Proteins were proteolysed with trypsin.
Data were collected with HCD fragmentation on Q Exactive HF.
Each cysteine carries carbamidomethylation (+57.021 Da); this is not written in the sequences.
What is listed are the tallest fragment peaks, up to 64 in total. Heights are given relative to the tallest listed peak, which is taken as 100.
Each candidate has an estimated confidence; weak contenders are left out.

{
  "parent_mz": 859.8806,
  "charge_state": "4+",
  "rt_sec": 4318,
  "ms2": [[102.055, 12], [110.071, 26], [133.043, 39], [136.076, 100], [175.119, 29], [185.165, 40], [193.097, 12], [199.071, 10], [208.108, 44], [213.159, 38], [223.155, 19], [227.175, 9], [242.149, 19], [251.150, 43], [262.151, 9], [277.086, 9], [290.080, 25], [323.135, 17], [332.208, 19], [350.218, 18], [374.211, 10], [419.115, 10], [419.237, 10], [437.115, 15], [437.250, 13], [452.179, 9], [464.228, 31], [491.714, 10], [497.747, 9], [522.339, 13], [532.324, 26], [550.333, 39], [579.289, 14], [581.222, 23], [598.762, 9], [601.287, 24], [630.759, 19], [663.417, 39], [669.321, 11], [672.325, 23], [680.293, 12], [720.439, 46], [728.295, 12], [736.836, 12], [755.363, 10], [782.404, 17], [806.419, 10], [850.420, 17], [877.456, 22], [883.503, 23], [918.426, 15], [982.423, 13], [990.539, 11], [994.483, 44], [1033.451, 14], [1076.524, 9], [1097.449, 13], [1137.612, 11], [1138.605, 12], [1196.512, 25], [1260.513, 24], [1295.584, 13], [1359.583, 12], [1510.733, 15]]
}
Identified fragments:
* 175.119 = y1 +R
* 464.228 = y4 +GTM
* 601.287 = y5 +H
* 672.325 = y6 +A
* 982.423 = y8 +YM[Oxidation]
* 491.714 = y8(2+)
* 1097.449 = y9 +D
* 1260.513 = y10 +Y
* 630.759 = y10(2+)
* 1359.583 = y11 +V
* 680.293 = y11(2+)
* 736.836 = y12(2+) +L
* 251.150 = b2 +HL
* 350.218 = b3 +V
* 437.250 = b4 +S
* 550.333 = b5 +L
* 663.417 = b6 +I
* 720.439 = b7 +G
* 883.503 = b8 +Y
* 755.363 = y7-CH4SO
* 918.426 = y8-CH4SO
* 1033.451 = y9-CH4SO
* 1196.512 = y10-CH4SO
* 598.762 = y10-CH4SO(2+)
* 1295.584 = y11-CH4SO
* 419.237 = b4-H2O
* 532.324 = b5-H2O
* 223.155 = a2
* 522.339 = a5
* 185.165 = int LV-CO
* 213.159 = int LV
* 227.175 = int LI
* 277.086 = int EM[Oxidation]
* 290.080 = int CE
* 374.211 = int M[Oxidation]IL
* 437.115 = int CEM[Oxidation]
* 102.055 = immonium E
* 110.071 = immonium H
* 133.043 = immonium C(cam)
* 136.076 = immonium Y
Best candidate: HLVSLIGYCEENCEM[Oxidation]ILVYDYM[Oxidation]AHGTMR, 99%
Modifications: oxidation on M15 and oxidation on M22 | Chemical formula: C147H226N38O47S5 | Mass error: -3.9 ppm | Observed mass: 3435.493 Da | Order taken from the database: H1-L2, C9-I16, Y21-M22, G25-M27